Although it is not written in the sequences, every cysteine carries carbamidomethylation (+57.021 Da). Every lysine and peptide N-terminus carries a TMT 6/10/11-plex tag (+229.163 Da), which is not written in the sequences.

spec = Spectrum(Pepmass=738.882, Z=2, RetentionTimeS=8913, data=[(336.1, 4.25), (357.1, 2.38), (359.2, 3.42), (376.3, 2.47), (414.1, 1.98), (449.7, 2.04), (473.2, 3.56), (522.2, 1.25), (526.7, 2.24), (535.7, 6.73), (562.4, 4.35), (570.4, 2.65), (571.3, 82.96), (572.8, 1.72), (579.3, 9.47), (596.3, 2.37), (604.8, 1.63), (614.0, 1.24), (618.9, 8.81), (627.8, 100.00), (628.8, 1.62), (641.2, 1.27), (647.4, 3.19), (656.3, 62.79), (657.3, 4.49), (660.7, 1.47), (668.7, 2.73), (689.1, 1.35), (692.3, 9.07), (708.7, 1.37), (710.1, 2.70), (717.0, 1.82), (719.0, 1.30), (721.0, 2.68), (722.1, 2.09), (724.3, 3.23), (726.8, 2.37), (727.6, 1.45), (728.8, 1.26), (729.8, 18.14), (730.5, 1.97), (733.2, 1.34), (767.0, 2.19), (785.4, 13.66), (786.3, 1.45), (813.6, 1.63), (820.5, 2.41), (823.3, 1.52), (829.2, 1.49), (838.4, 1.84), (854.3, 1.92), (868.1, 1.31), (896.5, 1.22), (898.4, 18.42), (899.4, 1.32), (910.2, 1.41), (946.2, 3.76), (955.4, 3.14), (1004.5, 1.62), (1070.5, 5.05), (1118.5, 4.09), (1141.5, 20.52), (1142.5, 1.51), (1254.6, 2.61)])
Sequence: EGGPSQIGDALGF, 99%
Modifications: only the fixed ones; Monoisotopic mass: 1475.7459 Da; Intensity explained: 27%; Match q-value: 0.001; Source protein: von Willebrand factor (VWF, P04275); Residues: 1764-1776
Identified fragments: 336.1 y3, 359.2 b1, 473.2 b3, 522.2 y5, 579.3 y6, 657.3 b5, 692.3 y7, 729.8 precursor-H2O 2+, 785.4 b6, 786.3 b6 13C, 898.4 b7, 899.4 b7 13C, 955.4 b8, 1070.5 b9, 1118.5 y12, 1141.5 b10, 1142.5 b10 13C, 1254.6 b11

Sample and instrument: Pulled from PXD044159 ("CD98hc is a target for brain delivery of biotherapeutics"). Origin (species): Homo sapiens. The protease here was trypsin. Instrument: Orbitrap Fusion, CID. Fragments were measured at unit resolution, so match them within 0.5 m/z.